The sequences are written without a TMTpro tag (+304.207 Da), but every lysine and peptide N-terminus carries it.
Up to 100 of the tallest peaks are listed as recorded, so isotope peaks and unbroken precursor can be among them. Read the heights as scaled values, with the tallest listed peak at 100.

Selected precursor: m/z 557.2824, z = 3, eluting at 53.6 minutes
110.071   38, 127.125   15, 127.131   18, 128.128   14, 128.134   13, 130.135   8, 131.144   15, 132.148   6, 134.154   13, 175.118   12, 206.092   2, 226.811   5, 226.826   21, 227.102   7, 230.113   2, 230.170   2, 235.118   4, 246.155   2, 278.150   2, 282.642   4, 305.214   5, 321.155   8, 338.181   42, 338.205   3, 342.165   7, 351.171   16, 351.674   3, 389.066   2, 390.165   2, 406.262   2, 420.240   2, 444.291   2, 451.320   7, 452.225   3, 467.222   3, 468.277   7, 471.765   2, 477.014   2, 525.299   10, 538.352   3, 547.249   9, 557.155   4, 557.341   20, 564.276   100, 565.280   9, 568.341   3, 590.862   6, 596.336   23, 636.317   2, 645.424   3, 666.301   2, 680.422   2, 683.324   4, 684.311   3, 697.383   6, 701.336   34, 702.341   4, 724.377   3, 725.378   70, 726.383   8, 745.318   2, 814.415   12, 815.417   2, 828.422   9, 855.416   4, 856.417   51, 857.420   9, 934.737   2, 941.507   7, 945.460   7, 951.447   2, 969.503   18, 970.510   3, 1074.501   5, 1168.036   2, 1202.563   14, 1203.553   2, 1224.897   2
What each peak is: 175.118 = y1 +R, 338.181 = y2 +Y, 467.222 = y3 +E, 564.276 = y4 +P, 282.642 = y4^2, 701.336 = y5 +H, 351.171 = y5^2, 814.415 = y6 +I, 945.460 = y7 +M, 1074.501 = y8 +E, 1202.563 = y10 +GA, 468.277 = b1 +Y, 525.299 = b2 +G, 596.336 = b3 +A, 725.378 = b4 +E, 856.417 = b5 +M, 969.503 = b6 +I, 321.155 = y2-NH3, 547.249 = y4-NH3, 683.324 = y5-H2O, 684.311 = y5-NH3, 342.165 = y5-H2O^2, 568.341 = a3, 697.383 = a4, 828.422 = a5, 941.507 = a6, 227.102 = int. PE, 235.118 = int. HP, 390.165 = int. PEY, 110.071 = imm H, 305.214 = tag ion, 127.125 = reporter, 127.131 = reporter, 128.128 = reporter, 128.134 = reporter, 130.135 = reporter, 131.144 = reporter, 132.148 = reporter, 134.154 = reporter, 351.674 = y5^2+i, 565.280 = y4+i, 702.341 = y5+i, 726.383 = b4+i, 815.417 = y6+i, 857.420 = b5+i, 970.510 = b6+i
Putative peptide: YGAEMIHPEYR
Assignment confidence: 99%
Explained intensity: 85%; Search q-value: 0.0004

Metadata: Proteins were digested with trypsin. These spectra were measured on Orbitrap Fusion Lumos.